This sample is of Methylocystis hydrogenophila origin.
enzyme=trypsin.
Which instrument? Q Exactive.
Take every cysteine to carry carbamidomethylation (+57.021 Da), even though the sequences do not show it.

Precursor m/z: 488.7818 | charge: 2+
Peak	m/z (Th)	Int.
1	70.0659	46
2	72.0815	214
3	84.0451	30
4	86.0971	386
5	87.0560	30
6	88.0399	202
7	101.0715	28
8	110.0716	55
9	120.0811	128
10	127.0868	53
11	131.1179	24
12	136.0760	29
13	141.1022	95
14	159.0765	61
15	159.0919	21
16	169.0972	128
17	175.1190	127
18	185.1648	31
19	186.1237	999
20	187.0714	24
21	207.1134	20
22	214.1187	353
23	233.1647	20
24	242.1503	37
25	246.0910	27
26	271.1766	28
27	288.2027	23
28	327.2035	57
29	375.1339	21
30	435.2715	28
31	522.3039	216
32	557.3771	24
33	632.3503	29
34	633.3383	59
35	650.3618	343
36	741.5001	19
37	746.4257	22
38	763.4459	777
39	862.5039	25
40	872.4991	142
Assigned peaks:
72.0815: Imm-V
84.0451: Imm-Q-NH3
86.0971: Imm-L/I
87.0560: a1
101.0715: Imm-Q
120.0811: Imm-F
175.1190: y1
186.1237: a2
214.1187: b2
242.1503: internal LQ
271.1766: y2-NH3
288.2027: y2
327.2035: b3
435.2715: y3
522.3039: y4
632.3503: y5-H2O
633.3383: y5-NH3
650.3618: y5
746.4257: y6-NH3
763.4459: y6
Candidate peptides:
* NVLQSFLR | 99%
PTMs: none
Formula: C44H73N13O12
Monoisotopic mass: 975.5502 Da
Intensity explained: 79%
Bonds covered: 6 of 7
Measured neutral mass: 975.549 Da